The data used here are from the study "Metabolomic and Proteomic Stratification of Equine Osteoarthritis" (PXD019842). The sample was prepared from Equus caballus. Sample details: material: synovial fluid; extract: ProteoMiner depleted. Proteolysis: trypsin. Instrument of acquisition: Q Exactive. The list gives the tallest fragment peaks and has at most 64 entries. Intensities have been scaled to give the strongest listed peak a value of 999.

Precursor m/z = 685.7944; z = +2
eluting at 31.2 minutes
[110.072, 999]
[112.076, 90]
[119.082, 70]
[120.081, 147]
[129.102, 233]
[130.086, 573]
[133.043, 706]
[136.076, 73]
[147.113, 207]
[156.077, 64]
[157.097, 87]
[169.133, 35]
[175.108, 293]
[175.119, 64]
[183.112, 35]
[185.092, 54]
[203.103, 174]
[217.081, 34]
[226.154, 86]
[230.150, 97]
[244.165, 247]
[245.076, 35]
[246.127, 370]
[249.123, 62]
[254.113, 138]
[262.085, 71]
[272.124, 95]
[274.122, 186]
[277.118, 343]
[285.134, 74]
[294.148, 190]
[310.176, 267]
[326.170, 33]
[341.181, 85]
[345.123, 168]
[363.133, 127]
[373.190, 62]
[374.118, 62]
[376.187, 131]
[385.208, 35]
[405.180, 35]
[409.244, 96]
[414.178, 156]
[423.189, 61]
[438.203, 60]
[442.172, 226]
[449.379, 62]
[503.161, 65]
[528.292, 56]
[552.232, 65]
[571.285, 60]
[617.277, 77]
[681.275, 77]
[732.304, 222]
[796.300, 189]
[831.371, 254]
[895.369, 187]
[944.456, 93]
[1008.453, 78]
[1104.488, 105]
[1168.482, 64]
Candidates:
- TTC(cam)LVDEEEM(ox)K	0.99
Elemental formula: C54H91N13O24S2 | Monoisotopic mass: 1369.5741 Da | Matched intensity: 53% | Bonds covered: 9 of 10 | Organism: Equus caballus | Neutral mass: 1369.574 Da
Matched peaks:
[110.072, 999] (none)
[112.076, 90] (none)
[119.082, 70] (none)
[120.081, 147] (none)
[129.102, 233] (y1-H2O)
[130.086, 573] (y1-NH3)
[133.043, 706] (immonium C(cam))
[136.076, 73] (none)
[147.113, 207] (y1)
[156.077, 64] (none)
[157.097, 87] (none)
[169.133, 35] (none)
[175.108, 293] (a2)
[175.119, 64] (none)
[183.112, 35] (none)
[185.092, 54] (b2-H2O)
[203.103, 174] (b2)
[217.081, 34] (none)
[226.154, 86] (none)
[230.150, 97] (y2-CH4SO)
[244.165, 247] (none)
[245.076, 35] (none)
[246.127, 370] (none)
[249.123, 62] (none)
[254.113, 138] (none)
[262.085, 71] (none)
[272.124, 95] (none)
[274.122, 186] (none)
[277.118, 343] (y2-NH3)
[285.134, 74] (none)
[294.148, 190] (y2)
[310.176, 267] (none)
[326.170, 33] (none)
[341.181, 85] (none)
[345.123, 168] (b3-H2O)
[363.133, 127] (b3)
[373.190, 62] (int. C(cam)LV)
[374.118, 62] (int. DEE)
[376.187, 131] (none)
[385.208, 35] (none)
[405.180, 35] (y3-H2O)
[409.244, 96] (none)
[414.178, 156] (none)
[423.189, 61] (y3)
[438.203, 60] (none)
[442.172, 226] (none)
[449.379, 62] (none)
[503.161, 65] (int. DEEE)
[528.292, 56] (none)
[552.232, 65] (y4)
[571.285, 60] (none)
[617.277, 77] (y5-CH4SO)
[681.275, 77] (y5)
[732.304, 222] (y6-CH4SO)
[796.300, 189] (y6)
[831.371, 254] (y7-CH4SO)
[895.369, 187] (y7)
[944.456, 93] (y8-CH4SO)
[1008.453, 78] (y8)
[1104.488, 105] (y9-CH4SO)
[1168.482, 64] (y9)